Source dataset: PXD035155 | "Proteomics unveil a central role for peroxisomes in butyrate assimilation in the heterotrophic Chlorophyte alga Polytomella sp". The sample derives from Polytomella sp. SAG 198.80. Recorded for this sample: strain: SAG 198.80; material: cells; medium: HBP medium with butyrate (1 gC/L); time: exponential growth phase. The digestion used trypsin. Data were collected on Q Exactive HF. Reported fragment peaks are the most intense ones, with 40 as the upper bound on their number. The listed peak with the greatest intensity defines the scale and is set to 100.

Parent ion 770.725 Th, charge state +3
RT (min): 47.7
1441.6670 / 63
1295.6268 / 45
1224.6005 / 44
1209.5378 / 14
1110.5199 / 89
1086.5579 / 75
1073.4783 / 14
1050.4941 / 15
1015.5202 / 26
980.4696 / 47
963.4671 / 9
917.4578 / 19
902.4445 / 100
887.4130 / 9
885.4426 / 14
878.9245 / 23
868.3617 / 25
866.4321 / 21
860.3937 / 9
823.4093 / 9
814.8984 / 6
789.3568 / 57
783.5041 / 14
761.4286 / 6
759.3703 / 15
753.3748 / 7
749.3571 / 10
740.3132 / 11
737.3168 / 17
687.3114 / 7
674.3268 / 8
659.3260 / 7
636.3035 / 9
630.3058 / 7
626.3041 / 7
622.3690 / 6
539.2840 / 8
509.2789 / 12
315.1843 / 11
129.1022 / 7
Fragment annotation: 509.2789: y4; 622.3690: y5 +L; 866.4321: y7 +DE; 980.4696: y8 +N; 1224.6005: y10 +LM; 1295.6268: y11 +A; 674.3268: b6; 789.3568: b7 +D; 902.4445: b8 +I; 1015.5202: b9 +L; 1086.5579: b10 +A; 129.1022: y1-H2O
First choice: KSITDEDILALMNDELHQPK, 0.90
PTMs: none | Theoretical neutral mass: 2309.1573 Da | Share of listed intensity explained: 49% | Bond coverage: 9 of 19 | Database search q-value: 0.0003 | From protein: 2-isopropylmalate synthase (PPAR00522_LOCUS18002, A0A7S0VD69) | Protein positions: 436-455